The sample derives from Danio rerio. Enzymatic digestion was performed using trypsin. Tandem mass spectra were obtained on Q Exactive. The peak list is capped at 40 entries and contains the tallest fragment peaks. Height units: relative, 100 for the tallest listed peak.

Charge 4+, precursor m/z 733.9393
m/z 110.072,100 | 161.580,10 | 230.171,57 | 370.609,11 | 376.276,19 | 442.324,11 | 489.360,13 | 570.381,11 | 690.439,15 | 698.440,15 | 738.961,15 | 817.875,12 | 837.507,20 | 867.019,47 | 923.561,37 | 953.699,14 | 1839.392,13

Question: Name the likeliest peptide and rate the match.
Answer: (+229.16)-VIQQLLALRPDQQLHIFNSLK(+229.16)
Est. probability: 0.99
Lower-ranked matches: none close

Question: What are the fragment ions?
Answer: 376.276 y1, 489.360 y2, 690.439 y4, 837.507 y5, 442.324 b2, 570.381 b3, 698.440 b4, 738.961 b11^2, 867.019 b13^2, 923.561 b14^2, 110.072 imm H, 230.171 intact tag